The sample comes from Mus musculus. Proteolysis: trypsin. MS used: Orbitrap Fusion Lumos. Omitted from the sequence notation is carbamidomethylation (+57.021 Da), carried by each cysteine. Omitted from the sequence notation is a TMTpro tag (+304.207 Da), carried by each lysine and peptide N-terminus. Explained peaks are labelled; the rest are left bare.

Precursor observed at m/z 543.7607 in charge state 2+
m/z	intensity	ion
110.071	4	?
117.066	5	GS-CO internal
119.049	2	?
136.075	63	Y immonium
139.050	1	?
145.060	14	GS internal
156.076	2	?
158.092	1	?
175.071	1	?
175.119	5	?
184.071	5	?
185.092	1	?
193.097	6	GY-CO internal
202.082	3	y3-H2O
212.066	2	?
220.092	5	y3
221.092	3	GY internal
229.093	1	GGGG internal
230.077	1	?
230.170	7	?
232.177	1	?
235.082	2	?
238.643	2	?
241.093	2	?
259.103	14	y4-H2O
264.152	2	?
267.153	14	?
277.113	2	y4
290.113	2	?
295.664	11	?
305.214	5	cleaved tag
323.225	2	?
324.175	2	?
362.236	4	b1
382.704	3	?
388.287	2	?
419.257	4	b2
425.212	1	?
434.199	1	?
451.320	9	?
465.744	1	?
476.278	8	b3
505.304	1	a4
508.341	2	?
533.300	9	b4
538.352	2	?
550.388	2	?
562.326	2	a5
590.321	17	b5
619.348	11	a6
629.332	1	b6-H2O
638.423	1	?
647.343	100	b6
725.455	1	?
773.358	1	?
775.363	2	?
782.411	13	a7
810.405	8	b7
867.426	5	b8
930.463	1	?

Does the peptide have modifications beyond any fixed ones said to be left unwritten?
No.

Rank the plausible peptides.
1. GGGGGGYGSGG (99%)

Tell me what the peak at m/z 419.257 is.
Ion b2 is the peak at m/z 419.257: the first 2 residues (GG), charge 1+.

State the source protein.
Keratin, type II cytoskeletal 1 (KRT1, P04264, Homo sapiens), residues 519 to 529.